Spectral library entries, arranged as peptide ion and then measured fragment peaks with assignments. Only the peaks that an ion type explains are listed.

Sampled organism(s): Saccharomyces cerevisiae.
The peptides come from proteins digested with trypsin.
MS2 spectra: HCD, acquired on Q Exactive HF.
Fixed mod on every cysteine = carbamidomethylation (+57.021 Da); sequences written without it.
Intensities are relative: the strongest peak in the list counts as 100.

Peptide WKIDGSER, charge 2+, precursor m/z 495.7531
84.081	34	immonium K-NH3
86.097	17	immonium L/I
101.108	3	immonium K
112.088	4	immonium R-NH3
157.109	2	y1-H2O
158.092	6	y1-NH3
159.092	77	immonium W
175.119	28	y1
287.136	3	y2-NH3
298.155	55	b2-NH3
304.160	2	y2
315.182	8	b2
374.167	2	y3-NH3
394.200	4	y7-NH3²⁺
402.712	8	y7²⁺
410.253	2	b3-H2O
428.268	8	b3
431.188	5	y4-NH3
448.216	79	y4
546.217	6	y5-NH3
563.243	50	y5
658.320	2	y6-H2O
659.302	5	y6-NH3
676.327	100	y6
804.423	16	y7
Conf.: confident, 99%

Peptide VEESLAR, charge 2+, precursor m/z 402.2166
72.081	100	immonium V
84.045	8	immonium E-H2O
86.097	22	immonium L/I
102.055	12	immonium E
112.087	6	immonium R-NH3
158.093	9	y1-NH3
175.119	27	y1
201.124	24	a2
217.081	3	int. ES
229.119	5	b2
246.154	6	y2
359.240	3	y3
446.272	15	y4
557.308	4	y5-H2O
575.315	27	y5
704.358	15	y6
Conf.: confident, 99%

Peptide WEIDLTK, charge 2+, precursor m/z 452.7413
74.061	11	immonium T
84.045	6	immonium E-H2O
84.081	28	immonium K-NH3
86.097	71	immonium L/I
102.055	5	immonium E
129.102	33	y1-H2O
130.086	21	y1-NH3
147.113	34	y1
159.091	100	immonium W
230.149	11	y2-H2O
248.160	40	y2
288.134	7	a2
312.156	5	int. DLT-H2O
316.129	7	b2
330.165	7	int. DLT
340.149	14	int. EID-H2O
358.160	12	int. EID
361.243	21	y3
443.251	5	int. IDLT
476.270	18	y4
589.355	18	y5
700.386	10	y6-H2O
718.396	19	y6
Conf.: confident, 99%